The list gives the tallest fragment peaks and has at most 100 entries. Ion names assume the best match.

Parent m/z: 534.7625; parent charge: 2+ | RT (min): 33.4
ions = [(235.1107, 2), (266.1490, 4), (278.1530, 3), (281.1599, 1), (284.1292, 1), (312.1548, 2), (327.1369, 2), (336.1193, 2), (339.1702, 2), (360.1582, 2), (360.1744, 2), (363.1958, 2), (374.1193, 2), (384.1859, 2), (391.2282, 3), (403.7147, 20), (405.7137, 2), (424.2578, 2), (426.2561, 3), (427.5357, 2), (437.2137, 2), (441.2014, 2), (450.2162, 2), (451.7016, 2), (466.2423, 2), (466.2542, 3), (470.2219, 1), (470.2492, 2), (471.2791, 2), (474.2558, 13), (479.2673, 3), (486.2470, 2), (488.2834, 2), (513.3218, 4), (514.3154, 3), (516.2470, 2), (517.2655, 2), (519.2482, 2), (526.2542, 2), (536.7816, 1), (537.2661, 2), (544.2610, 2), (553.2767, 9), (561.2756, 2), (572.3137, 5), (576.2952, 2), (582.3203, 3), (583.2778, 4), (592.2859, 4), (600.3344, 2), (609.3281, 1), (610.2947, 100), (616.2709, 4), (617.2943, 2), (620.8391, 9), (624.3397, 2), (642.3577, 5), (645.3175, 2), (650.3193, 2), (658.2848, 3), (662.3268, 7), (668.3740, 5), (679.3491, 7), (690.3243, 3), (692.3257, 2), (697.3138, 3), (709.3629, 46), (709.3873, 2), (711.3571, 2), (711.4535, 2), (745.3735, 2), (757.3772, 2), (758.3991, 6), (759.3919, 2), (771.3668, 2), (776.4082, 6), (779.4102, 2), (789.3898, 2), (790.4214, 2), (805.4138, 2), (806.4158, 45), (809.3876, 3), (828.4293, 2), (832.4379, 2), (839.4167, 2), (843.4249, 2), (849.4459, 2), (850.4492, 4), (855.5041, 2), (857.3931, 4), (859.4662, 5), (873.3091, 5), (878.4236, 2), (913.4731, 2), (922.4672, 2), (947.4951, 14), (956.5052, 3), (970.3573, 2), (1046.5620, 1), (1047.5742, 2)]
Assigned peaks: y3+ at 466.2423, y4+ at 553.2767, y5+ at 610.2947, y6+ at 709.3629, y7+ at 806.4158, y7++ at 403.7147, b3+ at 360.1582, b5+ at 516.2470, y5-H2O+ at 592.2859, y6-NH3+ at 692.3257, y7-NH3+ at 789.3898, a2+ at 235.1107, parent-NH3++ at 526.2542, int(DPV) at 312.1548
Top hit: FDPVGSYQR
Chance of being right: 99%
Close rivals: n/a
PTMs: none
Formula: C48H69N13O15
Calculated mass: 1067.5036 Da
Precursor mass error: +6.4 ppm
Bonds covered: 5 of 8
From protein: Proteasome subunit beta type-1 (PSMB1, P20618)
Species: Homo sapiens

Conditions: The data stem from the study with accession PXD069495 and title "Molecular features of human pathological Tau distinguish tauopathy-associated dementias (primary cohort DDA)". The biological source of the sample is Homo sapiens. Recorded for this sample: material: cerebral cortex; clinical group: Alzheimer disease; extract: sarkosyl-insoluble fraction. The proteins had been digested by trypsin. The instrument was timsTOF Pro.